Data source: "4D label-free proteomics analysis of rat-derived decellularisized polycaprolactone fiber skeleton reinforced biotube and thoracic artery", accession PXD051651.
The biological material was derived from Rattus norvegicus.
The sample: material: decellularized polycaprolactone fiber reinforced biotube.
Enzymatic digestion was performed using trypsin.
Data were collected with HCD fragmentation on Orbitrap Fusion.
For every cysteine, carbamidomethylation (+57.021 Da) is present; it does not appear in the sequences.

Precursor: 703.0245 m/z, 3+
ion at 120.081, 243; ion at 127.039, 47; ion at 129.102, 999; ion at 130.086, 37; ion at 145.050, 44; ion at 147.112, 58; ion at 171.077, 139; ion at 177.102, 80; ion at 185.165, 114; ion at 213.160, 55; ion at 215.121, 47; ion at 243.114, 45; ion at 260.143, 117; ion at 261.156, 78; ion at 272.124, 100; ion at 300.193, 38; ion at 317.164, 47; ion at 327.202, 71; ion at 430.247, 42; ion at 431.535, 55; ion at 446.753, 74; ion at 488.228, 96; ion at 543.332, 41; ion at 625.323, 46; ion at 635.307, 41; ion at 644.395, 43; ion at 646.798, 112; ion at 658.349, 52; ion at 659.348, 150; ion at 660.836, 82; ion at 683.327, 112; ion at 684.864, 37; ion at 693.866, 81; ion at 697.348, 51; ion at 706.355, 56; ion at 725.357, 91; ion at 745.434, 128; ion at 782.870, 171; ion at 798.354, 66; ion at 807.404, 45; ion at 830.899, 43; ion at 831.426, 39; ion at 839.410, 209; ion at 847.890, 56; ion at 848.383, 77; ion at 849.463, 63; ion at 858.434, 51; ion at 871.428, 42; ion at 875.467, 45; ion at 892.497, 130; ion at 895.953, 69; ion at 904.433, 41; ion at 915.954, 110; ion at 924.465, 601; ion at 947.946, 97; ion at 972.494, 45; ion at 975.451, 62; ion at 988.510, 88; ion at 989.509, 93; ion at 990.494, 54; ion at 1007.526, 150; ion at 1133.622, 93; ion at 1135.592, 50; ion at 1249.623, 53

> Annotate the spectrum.
immonium F 120.081 | y1-H2O 129.102 | y1-NH3 130.086 | y1 147.112 | b2-NH3 243.114 | b2 260.143 | y2 261.156 | b3 317.164 | b4 430.247 | y7++ 446.753 | b5 543.332 | y10++ 625.323 | y17+++ 659.348 | y11++ 660.836 | prec-NH3+++ 697.348 | y12++ 725.357 | y6 745.434 | y13++ 782.870 | y14-NH3++ 830.899 | y14++ 839.410 | b8 858.434 | y7-NH3 875.467 | y7 892.497 | y15++ 895.953 | y16-NH3++ 915.954 | y16++ 924.465 | y17++ 988.510 | y8-H2O 989.509 | y8-NH3 990.494 | y8 1007.526 | y9 1135.592 | y10 1249.623

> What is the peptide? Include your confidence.
MKGLIDEANQDFTNRINK (confidence 0.99)